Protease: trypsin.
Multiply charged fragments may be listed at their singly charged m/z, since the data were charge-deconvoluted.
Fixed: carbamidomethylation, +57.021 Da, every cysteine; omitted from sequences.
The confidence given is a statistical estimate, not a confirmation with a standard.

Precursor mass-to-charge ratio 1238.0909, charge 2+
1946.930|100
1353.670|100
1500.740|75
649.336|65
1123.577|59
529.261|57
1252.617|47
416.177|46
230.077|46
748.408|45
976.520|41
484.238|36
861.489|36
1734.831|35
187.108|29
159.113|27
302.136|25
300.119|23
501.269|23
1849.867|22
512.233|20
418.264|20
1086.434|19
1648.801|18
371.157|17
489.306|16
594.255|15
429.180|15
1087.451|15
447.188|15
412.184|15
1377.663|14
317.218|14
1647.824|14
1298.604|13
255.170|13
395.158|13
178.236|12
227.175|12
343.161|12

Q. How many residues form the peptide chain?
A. A total of 22 residues.

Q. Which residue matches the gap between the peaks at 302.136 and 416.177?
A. The observed gap, 114.041, agrees with the residue mass of asparagine (N), 114.043.

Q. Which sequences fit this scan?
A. SVDNLPDSFFTEFDIVCATGLK, confident

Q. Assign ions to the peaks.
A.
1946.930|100 y17
1353.670|100 y12
1500.740|75 y13
649.336|65 y6
1123.577|59 y10
529.261|57 b5
1252.617|47 y11
416.177|46 b4
230.077|46 int DN
748.408|45 y7
976.520|41 y9
484.238|36 unknown
861.489|36 y8
1734.831|35 y15
187.108|29 b2
159.113|27 a2
302.136|25 b3
300.119|23 int PDS
501.269|23 a5
1849.867|22 y16
512.233|20 b5-NH3
418.264|20 y4
1086.434|19 unknown
1648.801|18 unknown
371.157|17 unknown
489.306|16 y5
594.255|15 int PDSFF
429.180|15 unknown
1087.451|15 unknown
447.188|15 int PDSF
412.184|15 unknown
1377.663|14 unknown
317.218|14 y3
1647.824|14 y14
1298.604|13 unknown
255.170|13 unknown
395.158|13 unknown
178.236|12 unknown
227.175|12 unknown
343.161|12 int DNL